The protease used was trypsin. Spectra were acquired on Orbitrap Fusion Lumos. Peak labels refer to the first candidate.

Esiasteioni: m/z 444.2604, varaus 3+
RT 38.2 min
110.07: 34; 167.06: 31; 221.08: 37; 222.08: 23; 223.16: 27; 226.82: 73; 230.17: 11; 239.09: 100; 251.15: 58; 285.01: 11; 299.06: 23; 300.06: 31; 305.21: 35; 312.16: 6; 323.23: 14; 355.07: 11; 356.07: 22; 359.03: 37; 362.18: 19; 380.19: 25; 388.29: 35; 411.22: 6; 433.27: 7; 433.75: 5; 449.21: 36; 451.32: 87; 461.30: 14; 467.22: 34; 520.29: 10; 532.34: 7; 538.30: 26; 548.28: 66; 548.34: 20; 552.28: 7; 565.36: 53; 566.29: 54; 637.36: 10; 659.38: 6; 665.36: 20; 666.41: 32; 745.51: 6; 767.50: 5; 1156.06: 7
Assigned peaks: y1+ +K(tmtpro) at 451.32, y2+ +N at 565.36, y3+ +T at 666.41, b2+ +HL at 251.15, b3+ +E at 380.19, b4+ +S at 467.22, b5+ +V at 566.29, b6+ +V at 665.36, y2-NH3+ at 548.34, b3-H2O+ at 362.18, b4-H2O+ at 449.21, b5-H2O+ at 548.28, a2+ at 223.16, a5+ at 538.30, a6+ at 637.36, imm. H at 110.07, intact tag at 305.21
Proposed sequence: HLESVVTNK(tmtpro) (confidence 99%)
PTMs: a TMTpro tag on K9 | Formula: C52[13C]7H100N14[15N]2O18 | Monoisotopic mass: 1329.7577 Da | Precursor mass error: +1.2 ppm | Backbone bonds with an ion: 7 of 8